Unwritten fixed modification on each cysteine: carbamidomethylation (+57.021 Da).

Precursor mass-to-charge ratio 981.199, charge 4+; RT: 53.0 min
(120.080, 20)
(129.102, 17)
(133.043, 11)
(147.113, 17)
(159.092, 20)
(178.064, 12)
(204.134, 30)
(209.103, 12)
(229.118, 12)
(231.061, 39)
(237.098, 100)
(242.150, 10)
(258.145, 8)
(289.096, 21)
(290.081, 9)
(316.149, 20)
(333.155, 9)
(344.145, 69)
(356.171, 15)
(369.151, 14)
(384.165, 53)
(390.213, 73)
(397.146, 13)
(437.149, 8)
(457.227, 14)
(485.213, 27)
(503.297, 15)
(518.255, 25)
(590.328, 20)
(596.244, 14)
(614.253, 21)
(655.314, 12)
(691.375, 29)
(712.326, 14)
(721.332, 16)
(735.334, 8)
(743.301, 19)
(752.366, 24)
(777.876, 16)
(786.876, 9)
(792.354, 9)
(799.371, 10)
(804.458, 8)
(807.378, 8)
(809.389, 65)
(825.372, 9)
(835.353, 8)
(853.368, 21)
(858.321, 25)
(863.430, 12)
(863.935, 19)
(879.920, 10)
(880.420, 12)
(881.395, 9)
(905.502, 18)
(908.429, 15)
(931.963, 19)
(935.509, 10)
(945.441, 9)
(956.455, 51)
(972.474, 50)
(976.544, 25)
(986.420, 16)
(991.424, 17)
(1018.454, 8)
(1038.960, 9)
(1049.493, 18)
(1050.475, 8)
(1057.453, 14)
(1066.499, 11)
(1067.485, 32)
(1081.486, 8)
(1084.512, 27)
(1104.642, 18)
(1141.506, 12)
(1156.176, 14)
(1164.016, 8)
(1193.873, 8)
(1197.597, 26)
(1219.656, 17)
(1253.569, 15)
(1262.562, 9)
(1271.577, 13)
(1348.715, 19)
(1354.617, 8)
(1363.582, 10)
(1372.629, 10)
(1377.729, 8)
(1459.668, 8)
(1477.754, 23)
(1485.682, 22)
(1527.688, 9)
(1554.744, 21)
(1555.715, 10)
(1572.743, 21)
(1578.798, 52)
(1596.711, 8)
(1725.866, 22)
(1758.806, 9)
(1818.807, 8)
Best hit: DDILN[Deamidated]GSHPVSFDKACEFAGFQCQIQFGPHNEQK, 0.99
Modified residues: deamidation on N5
Theoretical neutral mass: 3920.7523 Da
Share of listed intensity explained: 35%
Cleavages seen: 18 of 33
Protein's organism: Homo sapiens
Observed mass: 3920.767 Da
Peak annotations: 120.080 [immonium F] | 129.102 [y1-H2O] | 133.043 [immonium C(cam)] | 147.113 [y1] | 231.061 [b2] | 258.145 [y2-NH3] | 316.149 [a3] | 333.155 [GFQ internal] | 344.145 [b3] | 397.146 [N[Deamidated]GSH internal] | 437.149 [CEF internal] | 457.227 [b4] | 518.255 [y4] | 655.314 [y5] | 735.334 [y6-NH3] | 752.366 [y6] | 792.354 [y7-NH3] | 799.371 [b15(2+)] | 807.378 [y13(2+)] | 809.389 [y7] | 825.372 [a8] | 835.353 [b8-H2O] | 853.368 [b8] | 956.455 [y8] | 1049.493 [b10] | 1066.499 [y9-H2O] | 1067.485 [y9-NH3] | 1081.486 [b20(2+)] | 1084.512 [y9] | 1197.597 [y10] | 1253.569 [y21-H2O(2+)] | 1262.562 [y21(2+)] | 1485.682 [y12] | 1596.711 [y13-NH3]

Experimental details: Taxon: Homo sapiens. Recorded for this sample: clinical group: histologically normal; time: fetal; material: testis; extract: basic reversed-phase peptide fractionation; method: basic reversed-phase fractionation, LTQ Orbitrap Elite; fraction: 11. The digest was prepared with trypsin. The experiment used HCD for fragmentation.